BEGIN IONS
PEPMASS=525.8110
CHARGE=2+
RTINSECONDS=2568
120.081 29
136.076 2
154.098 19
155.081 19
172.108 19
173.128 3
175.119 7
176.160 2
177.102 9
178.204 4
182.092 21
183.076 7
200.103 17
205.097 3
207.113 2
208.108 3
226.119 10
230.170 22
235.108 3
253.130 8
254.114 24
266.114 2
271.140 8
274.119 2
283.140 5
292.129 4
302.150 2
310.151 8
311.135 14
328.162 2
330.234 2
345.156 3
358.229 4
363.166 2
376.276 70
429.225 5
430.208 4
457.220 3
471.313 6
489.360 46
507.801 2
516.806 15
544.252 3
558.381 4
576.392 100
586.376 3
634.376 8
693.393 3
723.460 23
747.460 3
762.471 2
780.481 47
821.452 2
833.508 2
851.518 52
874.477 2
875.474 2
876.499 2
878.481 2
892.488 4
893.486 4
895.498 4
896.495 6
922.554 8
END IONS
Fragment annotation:
* 376.276 = y1 +K(tmt)
* 489.360 = y2 +L
* 576.392 = y3 +S
* 723.460 = y4 +F
* 780.481 = y5 +G
* 851.518 = y6 +A
* 922.554 = y7 +A
* 200.103 = b2 +QA
* 271.140 = b3 +A
* 328.162 = b4 +G
* 558.381 = y3-H2O
* 762.471 = y5-H2O
* 833.508 = y6-H2O
* 182.092 = b2-H2O
* 183.076 = b2-NH3
* 253.130 = b3-H2O
* 254.114 = b3-NH3
* 310.151 = b4-H2O
* 311.135 = b4-NH3
* 457.220 = b5-H2O
* 544.252 = b6-H2O
* 172.108 = a2
* 516.806 = p-H2O²⁺
* 177.102 = int GF-CO
* 205.097 = int GF
* 207.113 = int FS-CO
* 235.108 = int FS
* 274.119 = int GFS-H2O
* 292.129 = int GFS
* 363.166 = int AGFS
* 120.081 = immonium F
* 230.170 = tag ion
Sequence: QAAGFSLK(tmt), 99%
Theoretical neutral mass: 1049.6072 Da; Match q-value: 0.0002; Protein's organism: Mus musculus; Observed mass: 1049.607 Da; Residues whose order the peaks leave open: none

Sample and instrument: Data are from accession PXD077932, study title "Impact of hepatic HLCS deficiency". The sample comes from Mus musculus. Sample details: run type: fraction series; material: liver; genotype: Hlcs floxed; time: 24 h fasted; tmt mix: eGFP-injected control and iCre-injected Hlcs liver knockout; fraction: 13. The peptides come from proteins digested with trypsin. Recorded with HCD fragmentation (instrument: Orbitrap Fusion Lumos).